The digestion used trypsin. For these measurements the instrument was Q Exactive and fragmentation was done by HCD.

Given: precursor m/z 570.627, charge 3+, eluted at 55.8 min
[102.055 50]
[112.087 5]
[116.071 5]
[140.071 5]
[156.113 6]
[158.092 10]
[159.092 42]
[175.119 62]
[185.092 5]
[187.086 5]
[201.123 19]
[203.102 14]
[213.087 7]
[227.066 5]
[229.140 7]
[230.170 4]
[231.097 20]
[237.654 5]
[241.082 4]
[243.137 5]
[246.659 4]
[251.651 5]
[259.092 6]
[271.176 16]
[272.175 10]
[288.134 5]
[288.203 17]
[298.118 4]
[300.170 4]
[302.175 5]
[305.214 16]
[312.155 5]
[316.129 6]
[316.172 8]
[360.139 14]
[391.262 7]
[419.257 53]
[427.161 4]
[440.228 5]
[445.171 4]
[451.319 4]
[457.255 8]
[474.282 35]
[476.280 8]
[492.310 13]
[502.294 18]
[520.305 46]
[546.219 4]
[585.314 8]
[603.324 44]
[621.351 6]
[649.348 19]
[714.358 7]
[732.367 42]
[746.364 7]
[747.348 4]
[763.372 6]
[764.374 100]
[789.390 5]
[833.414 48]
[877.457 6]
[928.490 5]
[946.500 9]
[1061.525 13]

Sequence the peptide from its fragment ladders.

For the precursor at m/z 570.627 in charge state 3+, the neutral mass is 1708.859 Da.

y ladder, starting at 19.018 for water plus a proton, read from the C-terminus:
y1 175.119: +156.101 = R
y2 288.203: +113.084 = L/I
y3 474.282: +186.079 = W
y4 603.324: +129.042 = E
y5 732.367: +129.043 = E
y6 833.414: +101.047 = T
y7 946.500: +113.086 = L/I
y8 1061.525: +115.025 = D
Remaining mass between the last y ion and MH+: 648.34 = a gap that this step does not resolve

b series (read from the N-terminus; start 1.007, a proton):
b1 419.257: +418.250 = N with the terminal +304.21
b2 520.305: +101.048 = T
b3 649.348: +129.043 = E
b4 764.374: +115.026 = D
b5 877.457: +113.083 = L/I

Answer: the peptide is (tmtpro)-NTEDLTEEWLR, with calculated mass 1708.859 Da. The steps do not tell L from I, so the letters chosen there are not shown by the ladders.

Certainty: 99%
Peaks accounted for:
  764.374 b4
  175.119 y1
  419.257 b1
  102.055 immonium E
  833.414 y6
  520.305 b2
  603.324 y4
  732.367 y5
  159.092 immonium W
  474.282 y3
  231.097 internal-TE
  649.348 b3
  502.294 b2-H2O
  288.203 y2
  305.214 intact tag
  271.176 y2-NH3
  360.139 internal-TEE
  203.102 internal-TE-CO
  1061.525 y8
  492.310 a2
  272.175 internal-WL-CO
  158.092 y1-NH3
  946.500 y7
  457.255 y3-NH3
  585.314 y4-H2O
  213.087 internal-TE-H2O
  714.358 y5-H2O
  391.262 a1
  746.364 b4-H2O
  621.351 a3
  877.457 b5
  259.092 internal-EE
  316.129 internal-EW
  288.134 internal-EW-CO
  112.087 immonium R-NH3
  928.490 y7-H2O
  298.118 internal-EW-H2O
  300.170 internal-WL
  241.082 internal-EE-H2O
  427.161 internal-EEW-H2O
  546.219 internal-TEEW
  445.171 internal-EEW
  747.348 b4-NH3